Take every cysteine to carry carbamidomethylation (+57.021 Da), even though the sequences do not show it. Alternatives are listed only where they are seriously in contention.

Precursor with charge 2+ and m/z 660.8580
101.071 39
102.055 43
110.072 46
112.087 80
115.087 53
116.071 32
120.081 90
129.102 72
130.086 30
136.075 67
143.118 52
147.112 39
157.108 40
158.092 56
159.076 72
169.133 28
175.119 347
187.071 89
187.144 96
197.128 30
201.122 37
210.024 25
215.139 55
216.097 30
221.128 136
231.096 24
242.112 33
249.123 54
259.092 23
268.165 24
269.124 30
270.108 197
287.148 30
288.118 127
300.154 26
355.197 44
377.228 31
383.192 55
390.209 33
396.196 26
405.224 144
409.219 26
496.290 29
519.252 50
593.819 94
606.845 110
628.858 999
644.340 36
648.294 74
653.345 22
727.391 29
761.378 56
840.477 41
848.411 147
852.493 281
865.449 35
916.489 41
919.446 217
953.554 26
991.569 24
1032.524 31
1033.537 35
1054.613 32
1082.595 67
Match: TFRPAAM(+15.99)LIER (confidence 99%)
Molecular formula: C58H97N17O16S
Calculated monoisotopic mass: 1319.7020 Da
Precursor error: -0.4 ppm
Explained intensity: 49%
Bonds covered: 4 of 10
Species: Homo sapiens
Neutral mass: 1319.701 Da
Residues whose order the peaks leave open: T1-F2, P4-M7, L8-E10
Peak identities:
101.071 39 none
102.055 43 imm. E
110.072 46 none
112.087 80 imm. R-NH3
115.087 53 none
116.071 32 none
120.081 90 imm. F
129.102 72 none
130.086 30 none
136.075 67 none
143.118 52 none
147.112 39 none
157.108 40 y_1-H2O
158.092 56 y_1-NH3
159.076 72 none
169.133 28 none
175.119 347 y_1
187.071 89 none
187.144 96 none
197.128 30 none
201.122 37 none
210.024 25 none
215.139 55 none
216.097 30 none
221.128 136 a_2
231.096 24 none
242.112 33 none
249.123 54 b_2
259.092 23 none
268.165 24 none
269.124 30 none
270.108 197 none
287.148 30 none
288.118 127 none
300.154 26 none
355.197 44 none
377.228 31 a_3
383.192 55 none
390.209 33 none
396.196 26 b_7^2
405.224 144 b_3
409.219 26 none
496.290 29 none
519.252 50 none
593.819 94 none
606.845 110 none
628.858 999 p-CH4SO^2
644.340 36 none
648.294 74 none
653.345 22 none
727.391 29 b_7-CH4SO
761.378 56 none
840.477 41 none
848.411 147 none
852.493 281 y_8-CH4SO
865.449 35 none
916.489 41 y_8
919.446 217 none
953.554 26 b_9-CH4SO
991.569 24 none
1032.524 31 none
1033.537 35 none
1054.613 32 none
1082.595 67 b_10-CH4SO
Probably co-isolated: DATIASLEETNR [z=2] - b_2 at 187.07, b_3 at 288.12, y_3 at 390.21, y_4 at 519.25, y_5 at 648.29, y_6 at 761.38, y_7 at 848.41, y_8 at 919.45, y_9 at 1032.52

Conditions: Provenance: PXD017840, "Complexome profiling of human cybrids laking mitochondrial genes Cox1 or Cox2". The sample originates from Homo sapiens. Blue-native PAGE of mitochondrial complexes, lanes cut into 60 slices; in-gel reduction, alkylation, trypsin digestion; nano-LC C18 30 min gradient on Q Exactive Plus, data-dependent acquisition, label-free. Sample details: run type: fraction series; strain: 143B osteosarcoma-derived cybrid; genotype: lacking mitochondrial MT-CO2 (Cox2); extract: blue-native gel slice, in-gel tryptic digest; fraction: 37. Proteins were subjected to digestion with trypsin. The fragments were produced by HCD.